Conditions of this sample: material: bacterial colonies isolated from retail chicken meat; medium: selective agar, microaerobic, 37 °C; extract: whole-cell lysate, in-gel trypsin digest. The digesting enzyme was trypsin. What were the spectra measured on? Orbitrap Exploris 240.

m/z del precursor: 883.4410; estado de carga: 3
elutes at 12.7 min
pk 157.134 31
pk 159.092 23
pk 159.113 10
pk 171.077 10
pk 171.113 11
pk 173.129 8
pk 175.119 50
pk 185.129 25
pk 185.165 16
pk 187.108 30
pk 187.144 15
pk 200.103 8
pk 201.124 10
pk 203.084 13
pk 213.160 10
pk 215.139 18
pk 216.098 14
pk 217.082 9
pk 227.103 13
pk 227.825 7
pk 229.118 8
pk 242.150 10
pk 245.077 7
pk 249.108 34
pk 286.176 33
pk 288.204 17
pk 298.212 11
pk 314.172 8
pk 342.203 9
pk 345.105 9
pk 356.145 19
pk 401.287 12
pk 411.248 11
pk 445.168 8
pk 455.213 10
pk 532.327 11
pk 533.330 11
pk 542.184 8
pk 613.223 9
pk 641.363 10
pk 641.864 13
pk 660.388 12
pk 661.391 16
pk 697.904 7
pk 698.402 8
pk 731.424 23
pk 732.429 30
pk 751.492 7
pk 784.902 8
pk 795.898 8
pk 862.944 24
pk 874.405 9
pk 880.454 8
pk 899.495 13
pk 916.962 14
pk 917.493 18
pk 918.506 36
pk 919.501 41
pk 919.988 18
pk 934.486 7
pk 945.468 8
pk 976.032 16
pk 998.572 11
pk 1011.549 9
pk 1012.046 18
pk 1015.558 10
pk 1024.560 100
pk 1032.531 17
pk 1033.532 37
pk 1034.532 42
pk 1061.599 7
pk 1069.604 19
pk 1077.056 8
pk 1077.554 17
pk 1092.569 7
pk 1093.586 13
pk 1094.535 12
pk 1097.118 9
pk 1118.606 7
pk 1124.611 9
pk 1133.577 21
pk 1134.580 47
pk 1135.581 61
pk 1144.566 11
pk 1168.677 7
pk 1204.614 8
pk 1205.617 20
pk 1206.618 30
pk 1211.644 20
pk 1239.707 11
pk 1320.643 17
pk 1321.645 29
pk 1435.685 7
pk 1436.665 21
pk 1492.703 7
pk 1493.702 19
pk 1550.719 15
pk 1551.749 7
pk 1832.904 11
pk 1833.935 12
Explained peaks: imm(W) at 159.092, y2 at 249.108, b14++ at 795.898, b16++ at 916.962, b8 at 934.486, b19++ at 1094.535, b10 at 1118.606, b16 at 1832.904
Best hit: RKGWSYGVIALDEDLEPEEVLTE, high
Calculated mass: 2647.3017 Da
Explained intensity: 7%
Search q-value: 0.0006
Measured neutral mass: 2647.301 Da
Residues whose order the peaks leave open: R1-V8, I9-A10, L11-D14, L15-E16, P17-E19, V20-L21, T22-E23